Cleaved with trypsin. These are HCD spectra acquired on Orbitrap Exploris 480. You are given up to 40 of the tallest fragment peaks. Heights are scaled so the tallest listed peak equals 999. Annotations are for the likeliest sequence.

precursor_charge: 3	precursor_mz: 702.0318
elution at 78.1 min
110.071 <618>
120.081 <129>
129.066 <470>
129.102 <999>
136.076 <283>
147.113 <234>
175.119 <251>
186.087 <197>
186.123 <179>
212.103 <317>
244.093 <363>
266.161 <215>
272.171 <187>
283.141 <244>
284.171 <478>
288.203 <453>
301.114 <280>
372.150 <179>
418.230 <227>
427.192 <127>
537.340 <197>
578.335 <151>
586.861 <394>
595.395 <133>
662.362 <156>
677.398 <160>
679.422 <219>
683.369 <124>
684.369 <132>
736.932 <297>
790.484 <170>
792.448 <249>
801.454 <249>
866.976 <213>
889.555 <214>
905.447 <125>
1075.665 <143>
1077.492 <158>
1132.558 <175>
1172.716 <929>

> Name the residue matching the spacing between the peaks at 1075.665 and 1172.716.
Gap of 97.051 observed, consistent with residue mass 97.053 for proline (P).

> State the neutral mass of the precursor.
2103.074 Da, from (m/z − 1.00728) × 3.

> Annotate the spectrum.
147.113 y1 +K | 284.171 y2 +H | 595.395 y5 +VLV | 1075.665 y10 | 1172.716 y11 +P | 586.861 y11++ | 679.422 y13++ +GK | 736.932 y14++ +N(deam) | 801.454 y15++ +E | 866.976 y16++ +M | 129.066 b2 +GA | 186.087 b3 +G | 301.114 b4 +D | 372.150 b5 +A | 129.102 y1-H2O | 266.161 y2-H2O | 792.448 y15-H2O++ | 186.123 GK internal | 244.093 AGD internal | 110.071 imm H

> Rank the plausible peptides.
GAGDAMEN(deam)GKPGPVQVVLVHK (confident, 98%)

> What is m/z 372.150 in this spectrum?
The peak at m/z 372.150 comes from b5, that is, the first 5 residues (GAGDA), charge 1+.

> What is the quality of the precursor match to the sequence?
Error in ppm: -2.2 (calculated m/z 702.0334).

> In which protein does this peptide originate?
Atlastin-3 (Atl3, Q91YH5), residues 14 to 34.